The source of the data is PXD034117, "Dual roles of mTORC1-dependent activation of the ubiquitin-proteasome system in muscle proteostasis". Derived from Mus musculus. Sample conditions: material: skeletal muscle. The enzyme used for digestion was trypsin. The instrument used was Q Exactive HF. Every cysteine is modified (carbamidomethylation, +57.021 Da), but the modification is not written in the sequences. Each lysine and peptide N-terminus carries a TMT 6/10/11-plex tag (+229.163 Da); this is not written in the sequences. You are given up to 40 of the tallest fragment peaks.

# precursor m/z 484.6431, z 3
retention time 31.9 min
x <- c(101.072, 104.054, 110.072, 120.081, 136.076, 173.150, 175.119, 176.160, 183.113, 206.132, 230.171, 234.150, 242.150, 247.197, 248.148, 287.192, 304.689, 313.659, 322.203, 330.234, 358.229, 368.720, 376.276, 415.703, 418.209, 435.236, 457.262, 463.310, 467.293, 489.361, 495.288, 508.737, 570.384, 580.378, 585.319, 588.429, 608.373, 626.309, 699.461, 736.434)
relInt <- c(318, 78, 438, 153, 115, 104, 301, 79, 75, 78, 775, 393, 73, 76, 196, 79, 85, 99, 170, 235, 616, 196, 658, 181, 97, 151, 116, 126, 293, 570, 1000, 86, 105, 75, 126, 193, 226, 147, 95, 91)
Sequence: QHLQQVLK
Estimated confidence: high
Next best: none
Mods: only the fixed ones
Error: +3.4 ppm
Protein's organism: Mus musculus
Stretches of unproven order: none
Assignments:
495.288	b2
230.171	tag ion
376.276	y1
358.229	b1
489.361	y2
110.072	imm(H)
101.072	imm(Q)
467.293	a2
330.234	a1
608.373	b3
248.148	b2++
368.720	b4++
588.429	y3
699.461	y4-NH3
736.434	b4
304.689	b3++
580.378	a3
242.150	internal-LQ